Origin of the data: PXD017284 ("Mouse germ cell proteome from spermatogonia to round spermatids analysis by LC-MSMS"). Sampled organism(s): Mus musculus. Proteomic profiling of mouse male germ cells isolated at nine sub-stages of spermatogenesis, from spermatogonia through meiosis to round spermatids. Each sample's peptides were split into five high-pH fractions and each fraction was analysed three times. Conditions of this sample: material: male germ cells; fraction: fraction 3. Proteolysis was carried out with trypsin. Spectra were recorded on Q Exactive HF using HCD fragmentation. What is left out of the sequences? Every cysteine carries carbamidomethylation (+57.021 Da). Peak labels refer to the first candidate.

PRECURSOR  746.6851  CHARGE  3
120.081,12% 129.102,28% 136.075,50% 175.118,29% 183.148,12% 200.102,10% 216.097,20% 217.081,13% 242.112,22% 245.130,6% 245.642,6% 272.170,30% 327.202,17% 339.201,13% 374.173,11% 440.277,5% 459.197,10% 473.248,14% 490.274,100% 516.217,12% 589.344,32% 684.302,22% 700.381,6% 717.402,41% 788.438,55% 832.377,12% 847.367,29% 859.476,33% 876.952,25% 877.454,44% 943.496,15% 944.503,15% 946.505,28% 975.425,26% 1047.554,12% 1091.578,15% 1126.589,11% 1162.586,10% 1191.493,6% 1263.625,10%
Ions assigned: {"120.081": "imm F", "136.075": "imm Y", "175.118": "y1+", "200.102": "internal AQ", "217.081": "internal TD", "245.130": "internal PF", "245.642": "y4++", "459.197": "b4+", "473.248": "y4-NH3+", "490.274": "y4+", "516.217": "b5+", "589.344": "y5+", "684.302": "b7+", "700.381": "y6-NH3+", "717.402": "y6+", "788.438": "y7+", "847.367": "b8+", "859.476": "y8+", "946.505": "y9+", "975.425": "b9+", "1047.554": "y10+", "1162.586": "y11+", "1191.493": "b11+", "1263.625": "y12+"}
What it could be:
  TGYHGPAYQTDTSAAQVPFAR (near certain, 99%)
PTMs: none
Chemical formula: C99H144N28O32
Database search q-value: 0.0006
Protein: Scm-like with four MBT domains protein 2 (Sfmbt2, Q5DTW2)
Order taken from the database: T1-H4, P6-A7, P18-A20